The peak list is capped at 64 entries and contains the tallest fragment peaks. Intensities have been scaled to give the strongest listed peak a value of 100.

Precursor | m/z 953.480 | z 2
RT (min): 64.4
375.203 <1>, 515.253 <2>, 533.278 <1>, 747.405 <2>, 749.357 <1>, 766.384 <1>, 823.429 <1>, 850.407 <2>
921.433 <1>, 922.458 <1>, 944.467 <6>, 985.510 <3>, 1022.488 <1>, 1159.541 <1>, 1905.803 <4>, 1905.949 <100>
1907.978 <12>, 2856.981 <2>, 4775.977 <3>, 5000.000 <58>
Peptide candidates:
#1 NFISALTHTATNSWNTK	high
Modified residues: none; Intensity explained: 59%; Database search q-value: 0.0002; Precursor neutral mass: 1904.945 Da; Order taken from the database: N1-I3, S4-A5, L6-T7, N12-K17
Ion assignments:
749.36 → y6+
850.41 → y7+
921.43 → y8+
1022.49 → y9+
1159.54 → y10+
766.38 → y14++
375.20 → b3+
533.28 → b5+
747.41 → b7+
985.51 → b9+
944.47 → parent-H2O++
1905.95 → parent+

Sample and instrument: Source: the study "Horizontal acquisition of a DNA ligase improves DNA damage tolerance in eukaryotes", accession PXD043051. Sample source (organism): Adineta vaga. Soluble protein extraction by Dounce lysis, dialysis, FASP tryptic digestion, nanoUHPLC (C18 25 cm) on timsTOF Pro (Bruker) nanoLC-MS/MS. Sample details: material: whole animal soluble protein extract. The enzyme used for digestion was trypsin. The measurements were made on timsTOF Pro.